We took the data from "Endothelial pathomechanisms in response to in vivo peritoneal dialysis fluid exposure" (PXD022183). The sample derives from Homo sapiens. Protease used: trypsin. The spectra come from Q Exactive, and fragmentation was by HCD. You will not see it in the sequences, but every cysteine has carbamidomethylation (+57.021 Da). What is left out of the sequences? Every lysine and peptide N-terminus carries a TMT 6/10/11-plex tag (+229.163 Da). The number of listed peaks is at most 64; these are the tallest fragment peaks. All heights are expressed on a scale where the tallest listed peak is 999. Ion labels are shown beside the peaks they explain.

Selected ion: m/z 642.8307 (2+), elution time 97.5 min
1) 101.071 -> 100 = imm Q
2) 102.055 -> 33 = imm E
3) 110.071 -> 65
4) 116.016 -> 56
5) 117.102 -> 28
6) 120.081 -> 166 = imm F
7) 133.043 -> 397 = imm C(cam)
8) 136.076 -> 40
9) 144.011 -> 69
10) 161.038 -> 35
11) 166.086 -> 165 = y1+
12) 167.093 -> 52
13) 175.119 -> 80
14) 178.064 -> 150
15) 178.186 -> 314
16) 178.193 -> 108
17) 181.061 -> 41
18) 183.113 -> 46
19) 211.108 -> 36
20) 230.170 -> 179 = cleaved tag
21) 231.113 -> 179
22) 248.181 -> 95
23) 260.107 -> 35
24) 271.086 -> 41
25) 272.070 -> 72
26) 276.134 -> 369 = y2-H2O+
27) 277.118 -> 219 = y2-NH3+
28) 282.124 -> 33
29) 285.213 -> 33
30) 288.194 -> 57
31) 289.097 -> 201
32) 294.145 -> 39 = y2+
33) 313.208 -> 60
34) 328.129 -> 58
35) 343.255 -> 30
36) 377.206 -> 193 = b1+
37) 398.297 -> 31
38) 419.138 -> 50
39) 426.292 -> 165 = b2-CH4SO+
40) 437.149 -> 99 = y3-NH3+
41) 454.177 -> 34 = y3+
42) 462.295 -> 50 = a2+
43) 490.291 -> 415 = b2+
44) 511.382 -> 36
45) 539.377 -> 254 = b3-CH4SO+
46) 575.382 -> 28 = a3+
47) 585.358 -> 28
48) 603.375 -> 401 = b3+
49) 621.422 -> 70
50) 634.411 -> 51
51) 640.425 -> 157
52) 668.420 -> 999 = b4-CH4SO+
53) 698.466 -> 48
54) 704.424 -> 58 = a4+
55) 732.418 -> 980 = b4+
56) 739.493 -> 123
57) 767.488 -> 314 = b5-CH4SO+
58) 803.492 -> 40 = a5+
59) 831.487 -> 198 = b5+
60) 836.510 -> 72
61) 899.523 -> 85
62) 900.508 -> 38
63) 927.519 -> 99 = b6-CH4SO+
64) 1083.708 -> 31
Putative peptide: M[Oxidation]LLEVCQF, probability 0.99
Modifications: oxidation on M1
Intensity explained: 68%
Cleavages seen: 7 of 7
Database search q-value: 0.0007
Species: Homo sapiens